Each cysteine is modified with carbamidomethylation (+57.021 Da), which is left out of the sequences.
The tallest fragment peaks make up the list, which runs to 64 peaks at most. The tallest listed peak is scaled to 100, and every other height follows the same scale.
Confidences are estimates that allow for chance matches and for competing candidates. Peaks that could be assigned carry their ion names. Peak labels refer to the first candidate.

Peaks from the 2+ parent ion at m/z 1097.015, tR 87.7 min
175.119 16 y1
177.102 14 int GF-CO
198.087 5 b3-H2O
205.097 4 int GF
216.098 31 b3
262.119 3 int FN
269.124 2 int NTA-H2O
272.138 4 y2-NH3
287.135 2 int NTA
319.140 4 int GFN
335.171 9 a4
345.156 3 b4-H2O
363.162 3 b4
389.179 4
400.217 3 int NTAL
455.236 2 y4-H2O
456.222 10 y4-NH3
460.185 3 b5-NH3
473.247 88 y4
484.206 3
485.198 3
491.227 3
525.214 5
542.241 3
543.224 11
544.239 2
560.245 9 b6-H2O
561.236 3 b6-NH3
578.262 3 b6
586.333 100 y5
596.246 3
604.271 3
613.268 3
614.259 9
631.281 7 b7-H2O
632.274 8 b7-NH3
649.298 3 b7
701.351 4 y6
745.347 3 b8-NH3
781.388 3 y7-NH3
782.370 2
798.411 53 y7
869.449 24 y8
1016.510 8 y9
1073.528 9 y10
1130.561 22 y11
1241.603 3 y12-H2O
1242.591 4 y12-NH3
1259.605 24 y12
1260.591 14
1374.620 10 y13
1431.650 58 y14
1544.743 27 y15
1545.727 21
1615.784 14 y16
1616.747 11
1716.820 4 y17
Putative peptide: SAGFNTALGDEGGFAPDLPSNR
Reliability: firm, 99%
PTMs: none
Chemical formula: C94H141N27O34
Theoretical neutral mass: 2192.0134 Da
Share of listed intensity explained: 86%
Observed mass: 2192.015 Da

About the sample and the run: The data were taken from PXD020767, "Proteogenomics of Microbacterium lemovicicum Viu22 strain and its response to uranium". Source organism: Microbacterium sp. LEw-1055. Shotgun proteomics of the bacterium Microbacterium lemovicicum Viu22 exposed to 10 µM uranyl nitrate versus an untreated control, sampled at 30 min, 4 h and 24 h. Proteins were identified against a database derived from the strain's complete genome. Recorded for this sample: strain: Viu22. Digest: trypsin. Analysis was carried out on Q Exactive HF.